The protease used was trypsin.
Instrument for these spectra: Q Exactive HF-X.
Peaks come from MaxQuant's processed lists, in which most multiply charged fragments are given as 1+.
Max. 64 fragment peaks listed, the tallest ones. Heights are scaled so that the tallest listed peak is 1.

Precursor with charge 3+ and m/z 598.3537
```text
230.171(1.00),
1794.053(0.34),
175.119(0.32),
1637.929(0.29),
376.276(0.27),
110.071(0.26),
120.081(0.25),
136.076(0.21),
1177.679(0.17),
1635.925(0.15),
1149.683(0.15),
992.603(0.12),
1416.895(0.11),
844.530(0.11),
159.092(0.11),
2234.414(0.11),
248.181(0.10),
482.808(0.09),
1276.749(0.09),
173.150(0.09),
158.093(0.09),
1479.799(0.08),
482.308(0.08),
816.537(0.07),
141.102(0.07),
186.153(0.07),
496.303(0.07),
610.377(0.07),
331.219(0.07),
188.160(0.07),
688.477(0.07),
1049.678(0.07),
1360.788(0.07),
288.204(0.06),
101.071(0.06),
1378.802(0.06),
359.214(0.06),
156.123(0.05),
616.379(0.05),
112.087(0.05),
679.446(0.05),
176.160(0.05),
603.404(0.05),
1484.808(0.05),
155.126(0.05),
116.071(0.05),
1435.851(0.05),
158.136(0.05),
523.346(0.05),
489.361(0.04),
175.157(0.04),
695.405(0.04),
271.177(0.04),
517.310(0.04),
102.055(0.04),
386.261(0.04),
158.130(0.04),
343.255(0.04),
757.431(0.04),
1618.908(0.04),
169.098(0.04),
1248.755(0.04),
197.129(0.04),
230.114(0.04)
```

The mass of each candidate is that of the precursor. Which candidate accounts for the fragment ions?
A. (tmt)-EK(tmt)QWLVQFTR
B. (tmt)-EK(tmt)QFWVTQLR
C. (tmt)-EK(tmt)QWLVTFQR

The answer is (tmt)-EK(tmt)QFWVTQLR, option B.

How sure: 99%
Matched peaks: 175.119 (y1), 288.204 (y2), 517.310 (y4), 616.379 (y5), 359.214 (b1), 844.530 (b3), 496.303 (b4^2+), 1177.679 (b5), 1276.749 (b6), 158.093 (y1-NH3), 271.177 (y2-NH3), 331.219 (a1), 688.477 (a2), 816.537 (a3), 1149.683 (a5), 1248.755 (a6), 101.071 (imm. Q), 102.055 (imm. E), 112.087 (imm. R-NH3), 120.081 (imm. F), 159.092 (imm. W), 230.171 (intact tag)